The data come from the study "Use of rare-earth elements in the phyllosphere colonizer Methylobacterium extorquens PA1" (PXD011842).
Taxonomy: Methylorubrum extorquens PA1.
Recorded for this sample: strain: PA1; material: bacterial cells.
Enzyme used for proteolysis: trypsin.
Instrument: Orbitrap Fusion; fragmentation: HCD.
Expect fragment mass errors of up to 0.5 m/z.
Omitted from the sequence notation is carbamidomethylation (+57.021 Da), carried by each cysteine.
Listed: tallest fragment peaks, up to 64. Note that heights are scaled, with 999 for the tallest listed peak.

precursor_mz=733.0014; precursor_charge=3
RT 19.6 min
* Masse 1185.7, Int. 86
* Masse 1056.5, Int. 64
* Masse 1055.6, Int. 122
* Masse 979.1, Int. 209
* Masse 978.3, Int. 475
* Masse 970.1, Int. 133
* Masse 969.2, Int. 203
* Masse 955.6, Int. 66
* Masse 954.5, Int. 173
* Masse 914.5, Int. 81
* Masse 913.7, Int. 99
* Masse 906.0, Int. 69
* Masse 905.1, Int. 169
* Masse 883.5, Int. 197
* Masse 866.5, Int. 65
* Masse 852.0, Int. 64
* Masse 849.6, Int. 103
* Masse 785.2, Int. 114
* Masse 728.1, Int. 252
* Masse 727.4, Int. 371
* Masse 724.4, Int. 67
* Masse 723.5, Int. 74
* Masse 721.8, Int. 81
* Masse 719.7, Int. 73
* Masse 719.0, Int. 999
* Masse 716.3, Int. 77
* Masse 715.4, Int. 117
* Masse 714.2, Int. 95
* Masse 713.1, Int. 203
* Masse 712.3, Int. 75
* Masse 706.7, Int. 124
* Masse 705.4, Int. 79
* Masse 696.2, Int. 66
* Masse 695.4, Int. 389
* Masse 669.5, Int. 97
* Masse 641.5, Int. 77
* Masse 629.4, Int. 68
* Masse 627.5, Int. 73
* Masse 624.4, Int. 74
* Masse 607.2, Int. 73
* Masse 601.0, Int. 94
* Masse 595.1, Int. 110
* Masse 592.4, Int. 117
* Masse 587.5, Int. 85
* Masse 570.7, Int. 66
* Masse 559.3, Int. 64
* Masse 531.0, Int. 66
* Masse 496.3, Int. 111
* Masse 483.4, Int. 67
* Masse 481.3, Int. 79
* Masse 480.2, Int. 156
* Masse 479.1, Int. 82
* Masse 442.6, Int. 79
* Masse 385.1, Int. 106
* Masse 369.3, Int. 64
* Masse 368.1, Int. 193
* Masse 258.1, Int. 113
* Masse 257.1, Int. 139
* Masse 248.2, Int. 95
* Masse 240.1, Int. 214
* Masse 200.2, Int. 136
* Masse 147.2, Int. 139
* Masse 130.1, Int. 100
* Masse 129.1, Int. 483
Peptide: (+43.01)-AKEQEKAGQETACQDTMTK
Probability correct: 20%
Other contenders: AK(+43.01)EQEKAGQETACQDTMTK (prob. 10%); AKEQEK(+43.01)AGQETACQDTMTK (prob. 10%)
The doubt is over which residue is modified.
Labelled peaks, assuming the first: y1-18 (129.1), y1 (147.2), y2 (248.2), y4 (480.2), b4-17 (483.4), b5 (629.4), y18^3+ (695.4), y6-18 (705.4), y6 (723.5), prec-18^3+ (727.4), y14^2+ (785.2), y15^2+ (849.6), y7-17 (866.5), y7 (883.5), y16^2+ (913.7), y8 (954.5), y8 isotope (955.6), y17-18^2+ (969.2), y17^2+ (978.3), y9 (1055.6), y9 isotope (1056.5)